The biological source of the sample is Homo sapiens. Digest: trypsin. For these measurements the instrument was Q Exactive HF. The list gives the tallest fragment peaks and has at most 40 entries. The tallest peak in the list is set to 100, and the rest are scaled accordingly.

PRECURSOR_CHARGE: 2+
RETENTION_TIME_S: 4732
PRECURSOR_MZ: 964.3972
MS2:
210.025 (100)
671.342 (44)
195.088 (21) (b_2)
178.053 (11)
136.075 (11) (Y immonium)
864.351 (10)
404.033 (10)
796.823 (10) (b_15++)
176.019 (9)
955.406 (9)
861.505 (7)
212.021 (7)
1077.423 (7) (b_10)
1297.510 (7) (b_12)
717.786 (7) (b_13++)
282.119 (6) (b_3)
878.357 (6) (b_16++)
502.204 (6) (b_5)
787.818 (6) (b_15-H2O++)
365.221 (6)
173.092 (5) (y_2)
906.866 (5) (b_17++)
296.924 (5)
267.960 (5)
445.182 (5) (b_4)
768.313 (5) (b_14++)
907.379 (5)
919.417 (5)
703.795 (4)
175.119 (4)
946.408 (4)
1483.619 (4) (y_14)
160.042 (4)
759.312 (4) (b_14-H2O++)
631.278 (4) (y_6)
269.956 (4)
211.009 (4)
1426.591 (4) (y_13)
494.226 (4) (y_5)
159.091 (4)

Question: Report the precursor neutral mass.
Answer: The neutral mass is 1926.780 Da, from (m/z − 1.00728) × 2.

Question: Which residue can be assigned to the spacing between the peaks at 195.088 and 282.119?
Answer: gap=87.031; residue=serine (S); residue mass=87.032

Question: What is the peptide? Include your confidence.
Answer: HGSYGPAEYDYGHTGYGP
Match confidence: firm
Other contenders: none close

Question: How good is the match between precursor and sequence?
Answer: The mass error is -0.5 ppm, as the calculated m/z is 964.3977.